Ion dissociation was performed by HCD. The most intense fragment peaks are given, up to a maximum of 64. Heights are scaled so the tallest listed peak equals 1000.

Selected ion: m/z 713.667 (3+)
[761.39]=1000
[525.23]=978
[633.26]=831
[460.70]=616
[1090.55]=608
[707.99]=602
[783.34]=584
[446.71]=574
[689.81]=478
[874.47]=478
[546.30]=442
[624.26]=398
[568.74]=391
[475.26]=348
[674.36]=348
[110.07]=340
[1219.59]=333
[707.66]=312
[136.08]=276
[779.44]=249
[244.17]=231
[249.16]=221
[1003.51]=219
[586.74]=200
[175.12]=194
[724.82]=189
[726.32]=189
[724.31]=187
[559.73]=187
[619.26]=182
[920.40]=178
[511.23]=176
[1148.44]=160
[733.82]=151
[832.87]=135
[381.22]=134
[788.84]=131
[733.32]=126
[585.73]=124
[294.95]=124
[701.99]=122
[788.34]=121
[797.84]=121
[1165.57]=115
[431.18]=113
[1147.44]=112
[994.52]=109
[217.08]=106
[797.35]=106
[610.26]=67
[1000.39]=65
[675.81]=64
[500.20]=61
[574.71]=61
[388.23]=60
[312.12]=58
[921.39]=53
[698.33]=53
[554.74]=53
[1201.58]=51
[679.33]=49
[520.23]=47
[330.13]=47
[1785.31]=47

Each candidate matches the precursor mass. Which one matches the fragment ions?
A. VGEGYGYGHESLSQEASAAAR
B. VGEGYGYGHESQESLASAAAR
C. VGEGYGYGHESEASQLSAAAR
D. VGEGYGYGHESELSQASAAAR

The peptide is VGEGYGYGHESELSQASAAAR (D). Matched fragment ions of the b and y series: 15 for A, 15 for B, 15 for C and 21 for D.

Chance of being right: 90%
Fragment assignments:
761.39: y8
525.23: b10²⁺
633.26: b12²⁺
460.70: b9²⁺
1090.55: y11
707.99: parent-NH3³⁺
783.34: b8
689.81: b13²⁺
874.47: y9
546.30: y6
624.26: b12-H2O²⁺
568.74: b11²⁺
475.26: y5
674.36: y7
110.07: imm. H
1219.59: y12
707.66: parent-H2O³⁺
136.08: imm. Y
1003.51: y10
175.12: y1
726.32: b7
724.31: b14-H2O²⁺
559.73: b11-H2O²⁺
920.40: b9
733.82: b14²⁺+i
832.87: b16²⁺
788.84: b15-NH3²⁺
733.32: b14²⁺
788.34: b15-H2O²⁺
217.08: int(ES)
797.35: b15²⁺
388.23: y4
698.33: y14-H2O²⁺
1201.58: y12-H2O